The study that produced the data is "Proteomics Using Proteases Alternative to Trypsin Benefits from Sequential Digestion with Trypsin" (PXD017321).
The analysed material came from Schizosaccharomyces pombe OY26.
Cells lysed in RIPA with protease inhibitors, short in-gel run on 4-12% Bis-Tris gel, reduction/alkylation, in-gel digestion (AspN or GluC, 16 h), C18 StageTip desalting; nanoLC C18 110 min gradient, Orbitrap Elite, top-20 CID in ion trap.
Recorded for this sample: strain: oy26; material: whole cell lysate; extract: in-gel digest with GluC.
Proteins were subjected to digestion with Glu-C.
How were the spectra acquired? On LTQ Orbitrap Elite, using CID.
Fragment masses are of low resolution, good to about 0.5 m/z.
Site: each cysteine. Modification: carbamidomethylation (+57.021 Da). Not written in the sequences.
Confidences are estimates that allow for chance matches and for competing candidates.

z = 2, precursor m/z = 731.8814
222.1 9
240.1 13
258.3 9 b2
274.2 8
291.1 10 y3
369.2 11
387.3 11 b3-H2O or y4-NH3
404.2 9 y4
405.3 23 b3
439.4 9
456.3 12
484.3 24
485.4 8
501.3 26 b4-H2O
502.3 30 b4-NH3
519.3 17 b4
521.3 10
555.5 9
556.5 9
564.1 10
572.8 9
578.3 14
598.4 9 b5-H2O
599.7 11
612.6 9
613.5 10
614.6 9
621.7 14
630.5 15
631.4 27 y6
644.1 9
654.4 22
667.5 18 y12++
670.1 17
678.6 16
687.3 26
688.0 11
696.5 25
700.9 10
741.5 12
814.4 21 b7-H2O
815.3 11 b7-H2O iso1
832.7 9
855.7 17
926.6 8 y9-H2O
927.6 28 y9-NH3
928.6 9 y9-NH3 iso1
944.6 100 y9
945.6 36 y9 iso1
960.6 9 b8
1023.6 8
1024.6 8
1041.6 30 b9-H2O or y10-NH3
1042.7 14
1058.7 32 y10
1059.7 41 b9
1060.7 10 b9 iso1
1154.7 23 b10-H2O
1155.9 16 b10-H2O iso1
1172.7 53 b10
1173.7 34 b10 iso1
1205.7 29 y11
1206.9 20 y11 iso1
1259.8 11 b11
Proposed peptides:
#1 EKFNPSEKVISNA, 0.99
PTMs: none | Chemical formula: C64H103N17O22 | Error: +1.3 ppm | Cleavages seen: 9 of 12 | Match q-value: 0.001 | Measured neutral mass: 1461.748 Da | Residues the ladder does not order: P5-E7, N12-A13